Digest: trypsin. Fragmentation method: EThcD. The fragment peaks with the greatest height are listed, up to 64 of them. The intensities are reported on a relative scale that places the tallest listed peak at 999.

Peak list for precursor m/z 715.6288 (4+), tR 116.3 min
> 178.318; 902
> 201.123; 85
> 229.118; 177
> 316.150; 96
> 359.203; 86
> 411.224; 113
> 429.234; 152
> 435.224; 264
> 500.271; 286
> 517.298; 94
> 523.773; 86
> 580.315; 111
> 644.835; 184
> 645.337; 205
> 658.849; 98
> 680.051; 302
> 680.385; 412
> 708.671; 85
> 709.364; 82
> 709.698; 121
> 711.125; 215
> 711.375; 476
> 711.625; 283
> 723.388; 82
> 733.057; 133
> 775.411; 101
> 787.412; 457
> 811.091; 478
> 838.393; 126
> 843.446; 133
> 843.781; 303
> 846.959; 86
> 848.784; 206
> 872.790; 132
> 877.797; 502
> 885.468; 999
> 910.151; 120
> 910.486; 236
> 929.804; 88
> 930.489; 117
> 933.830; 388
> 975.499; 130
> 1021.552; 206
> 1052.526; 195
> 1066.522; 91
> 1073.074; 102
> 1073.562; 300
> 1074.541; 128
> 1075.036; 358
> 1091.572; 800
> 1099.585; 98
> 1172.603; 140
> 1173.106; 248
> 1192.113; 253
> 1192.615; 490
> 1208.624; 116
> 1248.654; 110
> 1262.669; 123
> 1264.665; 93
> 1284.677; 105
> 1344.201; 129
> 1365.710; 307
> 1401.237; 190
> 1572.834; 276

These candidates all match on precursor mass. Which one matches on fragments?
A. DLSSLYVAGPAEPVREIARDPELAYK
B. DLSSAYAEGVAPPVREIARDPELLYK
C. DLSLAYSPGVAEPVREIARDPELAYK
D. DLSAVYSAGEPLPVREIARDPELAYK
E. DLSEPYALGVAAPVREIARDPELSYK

Candidate C, DLSLAYSPGVAEPVREIARDPELAYK. Compare the matched b, y, c and z ions: 20 for A, 9 for B, 26 for C, 16 for D and 8 for E.

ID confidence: very strong, 99%
Explained peaks: [(201.123, "a2"), (229.118, "b2"), (316.150, "b3"), (411.224, "b4-H2O"), (429.234, "b4"), (435.224, "SLAY internal"), (500.271, "b5"), (517.298, "c5"), (523.773, "z9 2+"), (580.315, "z10 2+"), (644.835, "z11 2+"), (645.337, "z11 2+ isotope"), (711.125, "prec-H2O 4+"), (711.375, "prec-NH3 4+"), (711.625, "prec-NH3 4+ isotope"), (733.057, "y20 3+"), (787.412, "y21 3+"), (811.091, "y22 3+"), (843.446, "z23 3+"), (843.781, "z23 3+ isotope"), (848.784, "y23 3+"), (877.797, "y24 3+"), (885.468, "z15 2+"), (910.151, "z25 3+"), (910.486, "z25 3+ isotope"), (975.499, "z8"), (1021.552, "c19 2+"), (1074.541, "b11"), (1091.572, "c11"), (1172.603, "z21 2+"), (1173.106, "z21 2+ isotope"), (1192.113, "c22 2+"), (1192.615, "c22 2+ isotope"), (1248.654, "c23 2+"), (1264.665, "z23 2+"), (1365.710, "c25 2+"), (1572.834, "c15")]